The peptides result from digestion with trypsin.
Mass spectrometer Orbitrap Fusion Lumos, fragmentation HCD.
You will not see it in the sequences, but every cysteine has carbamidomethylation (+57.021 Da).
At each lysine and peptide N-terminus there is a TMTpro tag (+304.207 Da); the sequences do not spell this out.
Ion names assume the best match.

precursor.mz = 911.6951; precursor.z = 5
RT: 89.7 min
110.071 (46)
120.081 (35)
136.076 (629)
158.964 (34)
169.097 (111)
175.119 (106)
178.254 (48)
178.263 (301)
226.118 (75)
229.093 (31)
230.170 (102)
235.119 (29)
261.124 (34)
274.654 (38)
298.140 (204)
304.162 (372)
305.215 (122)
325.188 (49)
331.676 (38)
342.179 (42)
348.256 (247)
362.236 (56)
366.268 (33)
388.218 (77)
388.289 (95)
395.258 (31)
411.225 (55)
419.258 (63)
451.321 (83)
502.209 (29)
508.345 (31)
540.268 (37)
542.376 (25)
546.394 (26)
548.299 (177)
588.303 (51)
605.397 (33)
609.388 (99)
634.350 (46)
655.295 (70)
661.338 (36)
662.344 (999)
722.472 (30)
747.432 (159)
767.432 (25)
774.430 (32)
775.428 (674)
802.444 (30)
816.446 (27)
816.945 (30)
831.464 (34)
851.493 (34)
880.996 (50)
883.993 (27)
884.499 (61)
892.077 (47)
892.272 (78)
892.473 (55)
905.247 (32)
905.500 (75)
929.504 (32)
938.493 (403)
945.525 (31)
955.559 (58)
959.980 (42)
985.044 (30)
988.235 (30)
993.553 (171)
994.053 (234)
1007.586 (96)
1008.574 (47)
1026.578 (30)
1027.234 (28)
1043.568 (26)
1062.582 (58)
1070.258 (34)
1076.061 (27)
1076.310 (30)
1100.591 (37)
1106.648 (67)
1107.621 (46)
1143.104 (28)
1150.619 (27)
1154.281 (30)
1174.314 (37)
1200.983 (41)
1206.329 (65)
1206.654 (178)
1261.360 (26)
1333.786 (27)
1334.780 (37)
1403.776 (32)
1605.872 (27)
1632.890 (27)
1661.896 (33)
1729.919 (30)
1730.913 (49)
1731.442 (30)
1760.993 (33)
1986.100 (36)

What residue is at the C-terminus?
Arginine [R].

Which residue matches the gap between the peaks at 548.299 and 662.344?
The gap comes to 114.045. The residue that fits is asparagine (N), residue mass 114.043.

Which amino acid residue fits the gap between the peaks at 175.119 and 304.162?
With a residue mass of 129.043, glutamate (E) matches the gap of 129.043.

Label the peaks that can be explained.
175.119 = y1+ | 304.162 = y2+ | 851.493 = y4+ | 1007.586 = y6+ | 1106.648 = y7+ | 1333.786 = y9+ | 767.432 = y11++ | 831.464 = y12++ | 1760.993 = y13+ | 880.996 = y13++ | 1986.100 = y15+ | 993.553 = y15++ | 1334.780 = y18++ | 988.235 = y20+++ | 1026.578 = y21+++ | 1206.329 = y26+++ | 362.236 = b1+ | 419.258 = b2+ | 548.299 = b3+ | 662.344 = b4+ | 775.428 = b5+ | 938.493 = b6+ | 985.044 = y15-NH3++ | 634.350 = a4+ | 747.432 = a5+ | 169.097 = int PA | 226.118 = int PQ | 235.119 = int HP | 261.124 = int YP | 298.140 = int PAE | 325.188 = int PQV | 411.225 = int PAEL | 540.268 = int PAELE | 546.394 = int LK | 655.295 = int PAELED | 110.071 = H immonium | 120.081 = F immonium | 136.076 = Y immonium | 305.215 = cleaved tag | 994.053 = y15++ isotope | 1206.654 = y26+++ isotope

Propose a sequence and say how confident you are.
GGENIYPAELEDFFLKHPQVQEAQVVGVKDER
Confidence: near certain, 99%

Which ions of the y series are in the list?
y1, y2, y4, y6, y7, y9, y11, y12, y13, y15, y18, y20, y21 and y26.

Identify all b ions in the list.
b1, b2, b3, b4, b5 and b6.